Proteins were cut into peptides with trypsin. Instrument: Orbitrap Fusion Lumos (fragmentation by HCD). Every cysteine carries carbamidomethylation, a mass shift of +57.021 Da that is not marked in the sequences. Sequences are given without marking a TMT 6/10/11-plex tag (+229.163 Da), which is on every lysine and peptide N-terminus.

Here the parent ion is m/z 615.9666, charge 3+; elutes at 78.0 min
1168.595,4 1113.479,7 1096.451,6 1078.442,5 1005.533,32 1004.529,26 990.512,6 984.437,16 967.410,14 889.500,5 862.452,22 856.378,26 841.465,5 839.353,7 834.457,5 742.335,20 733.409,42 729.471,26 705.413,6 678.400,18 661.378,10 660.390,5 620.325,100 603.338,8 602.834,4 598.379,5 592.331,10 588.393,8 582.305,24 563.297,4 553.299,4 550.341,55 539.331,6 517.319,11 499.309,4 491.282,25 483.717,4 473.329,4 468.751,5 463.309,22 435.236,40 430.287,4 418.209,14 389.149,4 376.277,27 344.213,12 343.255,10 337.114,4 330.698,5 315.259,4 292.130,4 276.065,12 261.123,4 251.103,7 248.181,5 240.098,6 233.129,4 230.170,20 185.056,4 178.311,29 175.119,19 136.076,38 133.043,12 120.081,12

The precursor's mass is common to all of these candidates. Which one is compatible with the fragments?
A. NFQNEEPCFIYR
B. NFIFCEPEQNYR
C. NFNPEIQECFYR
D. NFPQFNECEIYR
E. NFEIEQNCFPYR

E fits best. Matches among the b and y ions: 3 for A, 3 for B, 3 for C, 3 for D and 13 for E.

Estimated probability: 0.99
Peaks accounted for: {"120.081": "imm. F", "133.043": "imm. C(cam)", "136.076": "imm. Y", "175.119": "y1+", "230.170": "intact tag", "233.129": "internal PY-CO", "261.123": "internal PY", "344.213": "b1+", "418.209": "y3-NH3+", "435.236": "y3+", "491.282": "b2+", "582.305": "y4+", "592.331": "a3+", "620.325": "b3+", "705.413": "a4+", "733.409": "b4+", "742.335": "y5+", "834.457": "a5+", "839.353": "y6-NH3+", "856.378": "y6+", "862.452": "b5+", "967.410": "y7-NH3+", "984.437": "y7+", "990.512": "b6+", "1096.451": "y8-NH3+", "1113.479": "y8+"}
Likely also present: ISSVLCDYQSSK, charge 3, m/z 615.67; its peaks: y1+ 376.277, b2+ 430.287, y2+ 463.309, b3+ 517.319, y3+ 550.341, y4+ 678.400, b5+ 729.471, y5+ 841.465, b6+ 889.500, b7+ 1004.529